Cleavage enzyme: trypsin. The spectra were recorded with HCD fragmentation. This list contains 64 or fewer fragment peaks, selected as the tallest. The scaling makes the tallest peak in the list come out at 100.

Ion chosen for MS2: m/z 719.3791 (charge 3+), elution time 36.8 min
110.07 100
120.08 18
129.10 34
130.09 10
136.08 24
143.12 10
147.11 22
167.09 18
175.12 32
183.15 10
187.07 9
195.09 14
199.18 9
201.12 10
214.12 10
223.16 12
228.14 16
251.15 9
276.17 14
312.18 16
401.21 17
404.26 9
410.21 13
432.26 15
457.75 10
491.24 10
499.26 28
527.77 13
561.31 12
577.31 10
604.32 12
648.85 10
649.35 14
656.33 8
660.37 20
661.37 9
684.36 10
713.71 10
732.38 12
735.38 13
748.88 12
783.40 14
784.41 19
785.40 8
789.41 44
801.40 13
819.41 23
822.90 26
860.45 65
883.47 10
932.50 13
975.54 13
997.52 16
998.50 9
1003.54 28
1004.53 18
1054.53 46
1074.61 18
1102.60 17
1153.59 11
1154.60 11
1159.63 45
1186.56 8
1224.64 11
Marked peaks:
110.07,immonium H
136.08,immonium Y
167.09,int. GH-CO
175.12,y1
187.07,int. EG
195.09,int. GH
201.12,int. SL
228.14,int. NI
401.21,b7-H2O²⁺
410.21,b7²⁺
432.26,y4
457.75,b8-H2O²⁺
491.24,b4
499.26,y9²⁺
527.77,y10²⁺
561.31,y5
577.31,y11²⁺
604.32,b5
648.85,b12²⁺
649.35,b12²⁺ isotope
660.37,y6
684.36,b13²⁺
713.71,p-NH3³⁺
732.38,b6
748.88,b14²⁺
789.41,y7
801.40,b7-H2O
819.41,b7
860.45,y8
932.50,b8
975.54,a9
997.52,y9
1003.54,b9
1054.53,y10
1074.61,a10
1102.60,b10
1153.59,y11
1159.63,b11
1224.64,y12
What it could be:
#1 RGYNIQSLAVGHAEVEGLSR, secure
Modified residues: none; Monoisotopic mass: 2155.1134 Da; Precursor mass error: +1.0 ppm; Explained intensity: 71%; Bonds covered: 14 of 19; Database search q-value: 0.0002; Neutral mass: 2155.115 Da; Order not fixed by the main ion series: R1-N4, G17-S19